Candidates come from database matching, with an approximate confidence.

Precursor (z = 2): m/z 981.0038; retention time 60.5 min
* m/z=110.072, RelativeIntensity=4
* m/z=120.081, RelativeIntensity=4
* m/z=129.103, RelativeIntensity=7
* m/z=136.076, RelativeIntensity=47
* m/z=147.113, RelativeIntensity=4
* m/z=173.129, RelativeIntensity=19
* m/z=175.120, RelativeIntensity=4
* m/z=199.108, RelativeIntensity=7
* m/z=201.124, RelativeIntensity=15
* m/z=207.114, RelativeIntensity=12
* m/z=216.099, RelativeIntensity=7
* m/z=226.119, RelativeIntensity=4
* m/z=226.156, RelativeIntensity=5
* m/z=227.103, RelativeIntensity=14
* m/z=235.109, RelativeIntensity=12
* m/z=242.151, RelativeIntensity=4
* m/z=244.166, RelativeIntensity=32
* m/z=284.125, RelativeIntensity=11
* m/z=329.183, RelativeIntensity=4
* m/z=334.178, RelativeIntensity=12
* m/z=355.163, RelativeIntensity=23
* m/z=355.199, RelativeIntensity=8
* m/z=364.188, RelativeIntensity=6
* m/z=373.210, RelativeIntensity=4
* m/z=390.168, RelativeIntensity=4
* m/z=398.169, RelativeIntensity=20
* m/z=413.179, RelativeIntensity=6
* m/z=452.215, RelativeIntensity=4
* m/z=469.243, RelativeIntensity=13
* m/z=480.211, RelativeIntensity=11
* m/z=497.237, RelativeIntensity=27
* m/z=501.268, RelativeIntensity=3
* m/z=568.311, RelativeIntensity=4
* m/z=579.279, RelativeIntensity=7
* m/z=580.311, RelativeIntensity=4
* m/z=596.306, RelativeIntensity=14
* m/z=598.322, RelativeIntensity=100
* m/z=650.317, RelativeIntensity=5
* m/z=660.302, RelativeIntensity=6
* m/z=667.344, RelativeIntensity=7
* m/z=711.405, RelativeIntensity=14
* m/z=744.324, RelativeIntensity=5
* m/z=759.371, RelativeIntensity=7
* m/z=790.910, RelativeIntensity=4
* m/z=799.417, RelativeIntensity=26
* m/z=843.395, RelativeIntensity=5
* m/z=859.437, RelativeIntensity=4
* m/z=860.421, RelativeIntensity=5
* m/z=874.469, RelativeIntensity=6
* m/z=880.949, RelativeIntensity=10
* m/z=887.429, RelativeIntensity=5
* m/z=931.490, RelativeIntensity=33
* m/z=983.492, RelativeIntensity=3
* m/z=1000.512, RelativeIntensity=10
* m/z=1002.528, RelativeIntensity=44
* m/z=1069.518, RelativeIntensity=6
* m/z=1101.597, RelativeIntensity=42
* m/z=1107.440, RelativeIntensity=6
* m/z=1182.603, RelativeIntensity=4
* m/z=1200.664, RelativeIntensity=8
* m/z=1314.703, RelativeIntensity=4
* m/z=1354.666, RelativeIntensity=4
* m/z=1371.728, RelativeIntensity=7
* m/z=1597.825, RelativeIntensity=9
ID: SLYPEGNVVAGYIPGAEPK
Assignment confidence: firm
Other candidates: none in contention
Modifications: none
Chemical formula: C90H137N21O28
Calculated mass: 1959.9942 Da
Mass error: -0.6 ppm
Explained intensity: 79%
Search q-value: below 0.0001
Observed mass: 1959.993 Da
Residues whose order the peaks leave open: S1-L2, P4-E5, G15-A16
Identified fragments:
y1: 147.11
y2: 244.17
y3: 373.21
y5: 501.27
y6: 598.32
y7: 711.41
y8: 874.47
y9: 931.49
y10: 1002.53
y11: 1101.60
y12: 1200.66
y13: 1314.70
y14: 1371.73
y16: 1597.83
y16^2: 799.42
y17^2: 880.95
b2: 201.12
b3: 364.19
b8: 860.42
y1-18: 129.10
y2-18: 226.16
y3-18: 355.20
y6-18: 580.31
y16-17^2: 790.91
b7-17: 744.32
b8-17: 843.40
a2: 173.13
int(PE-28): 199.11
int(PGA): 226.12
int(PE): 227.10
int(PEG): 284.13
int(GYI): 334.18
int(PGAE): 355.16
int(YPE): 390.17
int(PEGN): 398.17
int(PGAEP): 452.22
int(PEGNV): 497.24
int(PEGNVV): 596.31
imm Y: 136.08

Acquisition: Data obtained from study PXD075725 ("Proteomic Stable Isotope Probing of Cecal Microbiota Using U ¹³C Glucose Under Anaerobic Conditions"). Sample details: organism: mouse cecal microbiota; treatment: 100% U-13C glucose labelling; medium: deoxygenated M9 medium with 0.3 g/L sodium thioglycolate; setting: anaerobic incubation. The peptides result from digestion with trypsin. MS instrument: Orbitrap Fusion Lumos | fragmentation: HCD.